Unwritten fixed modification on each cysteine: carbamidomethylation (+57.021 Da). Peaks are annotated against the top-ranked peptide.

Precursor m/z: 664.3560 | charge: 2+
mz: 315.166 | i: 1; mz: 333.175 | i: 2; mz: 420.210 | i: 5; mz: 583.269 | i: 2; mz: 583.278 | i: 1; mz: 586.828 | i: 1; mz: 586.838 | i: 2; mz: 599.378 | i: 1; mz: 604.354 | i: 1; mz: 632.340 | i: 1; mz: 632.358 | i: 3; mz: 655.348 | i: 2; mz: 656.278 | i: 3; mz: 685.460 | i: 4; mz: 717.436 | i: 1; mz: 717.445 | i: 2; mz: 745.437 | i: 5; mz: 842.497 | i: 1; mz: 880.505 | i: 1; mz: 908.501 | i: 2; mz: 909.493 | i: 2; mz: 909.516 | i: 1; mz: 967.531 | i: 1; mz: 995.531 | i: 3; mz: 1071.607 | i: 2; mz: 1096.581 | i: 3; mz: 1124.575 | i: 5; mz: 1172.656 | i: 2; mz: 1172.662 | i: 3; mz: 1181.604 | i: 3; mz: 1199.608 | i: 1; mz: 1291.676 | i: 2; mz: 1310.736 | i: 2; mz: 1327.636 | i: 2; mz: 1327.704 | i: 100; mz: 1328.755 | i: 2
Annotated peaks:
- 333.175: y3 +EGK
- 420.210: y4 +S
- 583.269: y5 +Y
- 632.358: b5
- 745.437: b6 +L
- 908.501: b7 +Y
- 995.531: b8 +S
- 1124.575: b9 +E
- 1181.604: b10 +G
- 315.166: y3-H2O
- 604.354: a5
- 717.445: a6
- 880.505: a7
- 967.531: a8
- 1096.581: a9
- 655.348: prec-H2O++
- 1327.704: prec
Interpretation: LRAYQLYSEGK
Match confidence: 99%
PTMs: none
Chemical formula: C60H94N16O18
Precursor error: +3.2 ppm
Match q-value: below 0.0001
Precursor neutral mass: 1326.697 Da

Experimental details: Derived from Chryseobacterium nematophagum. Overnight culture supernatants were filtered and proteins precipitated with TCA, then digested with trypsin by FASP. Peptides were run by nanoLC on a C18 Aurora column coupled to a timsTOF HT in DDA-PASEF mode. Sample conditions: material: culture supernatant (secreted proteins); time: overnight culture; extract: TCA precipitation. Protease used: trypsin. The spectra were recorded on timsTOF HT.